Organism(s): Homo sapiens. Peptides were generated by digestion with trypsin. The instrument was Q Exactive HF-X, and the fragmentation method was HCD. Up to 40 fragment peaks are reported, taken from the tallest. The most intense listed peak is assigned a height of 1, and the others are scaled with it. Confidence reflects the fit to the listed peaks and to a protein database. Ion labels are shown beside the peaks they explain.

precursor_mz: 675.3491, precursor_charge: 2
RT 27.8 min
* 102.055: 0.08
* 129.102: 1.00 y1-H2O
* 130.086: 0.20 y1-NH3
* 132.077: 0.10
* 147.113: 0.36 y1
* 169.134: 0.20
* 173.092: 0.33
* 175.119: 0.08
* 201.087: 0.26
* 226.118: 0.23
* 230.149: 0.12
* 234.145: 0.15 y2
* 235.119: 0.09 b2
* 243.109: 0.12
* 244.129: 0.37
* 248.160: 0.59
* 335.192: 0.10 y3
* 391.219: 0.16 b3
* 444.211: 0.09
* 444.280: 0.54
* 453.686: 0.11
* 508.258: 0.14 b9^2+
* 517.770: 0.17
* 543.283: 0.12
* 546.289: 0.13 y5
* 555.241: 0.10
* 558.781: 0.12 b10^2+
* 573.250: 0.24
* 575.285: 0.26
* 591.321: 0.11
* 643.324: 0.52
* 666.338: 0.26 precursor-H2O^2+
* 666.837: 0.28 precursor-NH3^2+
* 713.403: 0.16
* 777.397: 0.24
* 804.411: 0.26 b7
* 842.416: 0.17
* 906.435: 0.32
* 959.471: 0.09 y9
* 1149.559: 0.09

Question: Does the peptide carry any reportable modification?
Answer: No, none to report.

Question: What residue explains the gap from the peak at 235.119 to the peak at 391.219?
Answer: That is a gap of 156.100, so it matches arginine (R) (residue mass 156.101).

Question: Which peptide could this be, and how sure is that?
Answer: PHRPTTNPNTSK - 99%

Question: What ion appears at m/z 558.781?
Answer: That's b10^2+ at m/z 558.781, in other words the first 10 residues (PHRPTTNPNT), charge 2+.

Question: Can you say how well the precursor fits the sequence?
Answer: The theoretical value, m/z 675.3497, yields a relative error of -0.8 ppm.

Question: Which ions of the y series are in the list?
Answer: y1, y2, y3, y5 and y9.

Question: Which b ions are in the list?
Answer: b2, b3, b7, b9 and b10.